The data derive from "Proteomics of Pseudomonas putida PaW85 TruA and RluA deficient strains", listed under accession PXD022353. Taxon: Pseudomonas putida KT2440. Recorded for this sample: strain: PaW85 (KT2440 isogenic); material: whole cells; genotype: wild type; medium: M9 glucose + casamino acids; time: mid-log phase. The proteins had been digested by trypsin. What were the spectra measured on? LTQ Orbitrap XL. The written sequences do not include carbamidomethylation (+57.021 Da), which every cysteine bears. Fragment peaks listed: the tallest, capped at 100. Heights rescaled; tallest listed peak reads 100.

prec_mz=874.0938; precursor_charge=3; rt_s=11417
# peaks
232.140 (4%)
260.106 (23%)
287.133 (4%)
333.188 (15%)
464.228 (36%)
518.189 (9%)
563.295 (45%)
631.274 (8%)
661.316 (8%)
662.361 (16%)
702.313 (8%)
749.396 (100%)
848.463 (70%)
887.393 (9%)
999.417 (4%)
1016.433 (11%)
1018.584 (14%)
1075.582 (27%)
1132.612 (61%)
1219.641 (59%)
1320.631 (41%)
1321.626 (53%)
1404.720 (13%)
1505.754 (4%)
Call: MQEELANAEVTGQSGGGLVSVVMTGR
Confidence in the match: 0.99
Calculated monoisotopic mass: 2619.2633 Da; Precursor mass error: -1.4 ppm; Protein: Nucleoid-associated protein PP_4268 (PP_4268, Q88F31); Residues: 23-48; Organism: Pseudomonas putida; Order not shown by the fragments: M1-Q2, N7-A8, G12-Q13, G16-L18, G25-R26
Explained peaks:
  232.140 y2
  260.106 b2
  287.133 internal-TGQ
  333.188 y3
  464.228 y4
  518.189 b4
  563.295 y5
  631.274 b5
  662.361 y6
  702.313 b6
  749.396 y7
  848.463 y8
  887.393 b8
  999.417 b9-NH3
  1016.433 b9
  1075.582 y11
  1132.612 y12
  1219.641 y13
  1404.720 y15
  1505.754 y16